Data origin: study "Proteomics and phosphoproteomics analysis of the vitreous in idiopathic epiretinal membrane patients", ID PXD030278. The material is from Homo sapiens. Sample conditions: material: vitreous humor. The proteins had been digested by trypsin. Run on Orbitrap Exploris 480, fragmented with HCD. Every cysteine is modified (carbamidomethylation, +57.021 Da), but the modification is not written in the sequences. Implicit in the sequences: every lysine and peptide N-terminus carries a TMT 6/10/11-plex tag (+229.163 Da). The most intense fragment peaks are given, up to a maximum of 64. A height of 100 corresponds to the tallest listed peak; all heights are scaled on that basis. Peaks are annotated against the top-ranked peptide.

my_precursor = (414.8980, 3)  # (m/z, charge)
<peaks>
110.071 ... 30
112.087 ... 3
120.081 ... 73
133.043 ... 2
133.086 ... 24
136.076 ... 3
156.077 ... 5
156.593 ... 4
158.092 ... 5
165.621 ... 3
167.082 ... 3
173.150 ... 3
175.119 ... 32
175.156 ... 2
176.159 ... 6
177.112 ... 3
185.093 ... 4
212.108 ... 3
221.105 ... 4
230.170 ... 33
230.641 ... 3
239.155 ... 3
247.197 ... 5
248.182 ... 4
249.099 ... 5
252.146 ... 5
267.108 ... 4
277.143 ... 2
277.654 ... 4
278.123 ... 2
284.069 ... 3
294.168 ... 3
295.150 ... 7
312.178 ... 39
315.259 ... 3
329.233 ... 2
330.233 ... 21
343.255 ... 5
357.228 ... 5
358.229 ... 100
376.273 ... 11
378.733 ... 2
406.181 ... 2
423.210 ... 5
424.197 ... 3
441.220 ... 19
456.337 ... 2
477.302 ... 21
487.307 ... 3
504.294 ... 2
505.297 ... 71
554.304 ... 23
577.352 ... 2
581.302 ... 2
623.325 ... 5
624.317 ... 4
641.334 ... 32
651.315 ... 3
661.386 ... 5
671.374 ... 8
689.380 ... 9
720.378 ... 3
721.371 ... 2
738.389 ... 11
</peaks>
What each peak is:
175.119,y1
312.178,y2
156.593,y2^2
441.220,y3
554.304,y4
277.654,y4^2
641.334,y5
738.389,y6
358.229,b1
505.297,b2
689.380,b4
158.092,y1-NH3
294.168,y2-H2O
295.150,y2-NH3
423.210,y3-H2O
424.197,y3-NH3
212.108,y3-H2O^2
623.325,y5-H2O
720.378,y6-H2O
671.374,b4-H2O
330.233,a1
477.302,a2
661.386,a4
167.082,internal PS-H2O
185.093,internal PS
249.099,internal EH-H2O
267.108,internal EH
110.071,imm H
112.087,imm R-NH3
120.081,imm F
230.170,intact tag
Assignment: QFPSLEHR
Est. probability: 0.99
Lower-ranked matches: none found
PTMs: only the fixed ones; Chemical formula: C53[13C]4H88N15[15N]O15; Monoisotopic mass: 1241.6720 Da; Error: +0.2 ppm; Matched intensity: 81%; Bond coverage: 7 of 7; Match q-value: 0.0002; Source protein: Coagulation factor XI (F11, P03951); Position in protein: 155-162; Organism: Homo sapiens